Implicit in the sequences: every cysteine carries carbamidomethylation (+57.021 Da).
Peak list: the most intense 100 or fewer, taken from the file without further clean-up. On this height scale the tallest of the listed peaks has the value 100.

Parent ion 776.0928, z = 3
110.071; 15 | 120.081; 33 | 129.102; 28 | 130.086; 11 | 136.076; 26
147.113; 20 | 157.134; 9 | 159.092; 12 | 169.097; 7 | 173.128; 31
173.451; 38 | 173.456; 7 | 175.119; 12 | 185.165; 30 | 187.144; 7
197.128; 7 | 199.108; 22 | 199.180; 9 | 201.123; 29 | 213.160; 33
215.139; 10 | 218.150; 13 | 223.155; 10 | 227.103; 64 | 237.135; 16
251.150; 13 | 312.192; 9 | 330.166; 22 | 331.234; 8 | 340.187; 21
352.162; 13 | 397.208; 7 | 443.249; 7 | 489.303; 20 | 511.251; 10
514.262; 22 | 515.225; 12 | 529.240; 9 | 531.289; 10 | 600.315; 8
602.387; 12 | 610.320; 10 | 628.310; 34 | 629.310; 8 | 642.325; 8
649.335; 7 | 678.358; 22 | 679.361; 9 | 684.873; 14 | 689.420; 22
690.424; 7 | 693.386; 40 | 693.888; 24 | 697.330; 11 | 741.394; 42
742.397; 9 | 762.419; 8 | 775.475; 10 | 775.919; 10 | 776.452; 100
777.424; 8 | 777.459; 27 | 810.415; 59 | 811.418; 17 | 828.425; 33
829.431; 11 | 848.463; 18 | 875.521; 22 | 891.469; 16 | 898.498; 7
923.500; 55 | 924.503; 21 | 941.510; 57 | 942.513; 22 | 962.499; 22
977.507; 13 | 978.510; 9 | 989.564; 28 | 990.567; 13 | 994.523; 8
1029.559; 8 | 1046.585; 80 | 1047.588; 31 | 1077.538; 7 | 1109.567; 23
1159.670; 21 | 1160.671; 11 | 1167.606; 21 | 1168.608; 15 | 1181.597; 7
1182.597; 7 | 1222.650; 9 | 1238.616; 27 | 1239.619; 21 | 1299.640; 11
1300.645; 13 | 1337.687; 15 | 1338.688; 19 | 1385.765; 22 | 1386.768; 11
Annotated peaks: y1 = 147.113; y2 = 218.150; y3 = 331.234; y5 = 489.303; y6 = 602.387; y7 = 689.420; y9 = 875.521; y10 = 989.564; y11 = 1046.585; y12 = 1159.670; y14 = 1385.765; y14^2 = 693.386; b2 = 237.135; b3 = 352.162; b4 = 515.225; b5 = 628.310; b6 = 741.394; b7 = 828.425; b8 = 941.510; b10 = 1167.606; y1-18 = 129.102; y1-17 = 130.086; y2-17 = 201.123; y11-17 = 1029.559; y14-17^2 = 684.873; b7-18 = 810.415; b8-18 = 923.500; a5 = 600.315; TL-28 internal = 187.144; TL-18 internal = 197.128; PE-28 internal = 199.108; TL internal = 215.139; PE internal = 227.103; LPE internal = 340.187; PEIG internal = 397.208; PEIGN internal = 511.251; HDYL internal = 529.240; PEIGNV internal = 610.320; imm. H = 110.071; imm. Y = 136.076; b5 iso1 = 629.310; y7 iso1 = 690.424; y14^2 iso1 = 693.888; b6 iso1 = 742.397; b7-18 iso1 = 811.418; b7 iso1 = 829.431; b8-18 iso1 = 924.503; b8 iso1 = 942.513; y10 iso1 = 990.567; y11 iso1 = 1047.588; y12 iso1 = 1160.671; b10 iso1 = 1168.608; y14 iso1 = 1386.768
Candidate sequences:
  VHDYLLSLPEIGNVSSLGTLAK (99%)
Mods: none; Chemical formula: C105H172N26O33; Monoisotopic mass: 2325.2580 Da; Share of listed intensity explained: 60%; Species: Sulfurospirillum multivorans; Neutral mass: 2325.257 Da; Stretches of unproven order: V1-H2, P9-E10, V14-S15, G18-T19

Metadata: Species in the dataset: Sulfurospirillum multivorans and Sulfurospirillum cavolei NBRC 109482. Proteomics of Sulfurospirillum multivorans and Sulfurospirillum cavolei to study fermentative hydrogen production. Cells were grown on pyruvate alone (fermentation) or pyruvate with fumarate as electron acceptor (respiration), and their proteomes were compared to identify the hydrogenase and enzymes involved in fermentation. The sample: material: cells; extract: crude extract, short SDS gel cleanup. Digestion: trypsin. Instrument = Orbitrap Fusion; fragmentation = HCD.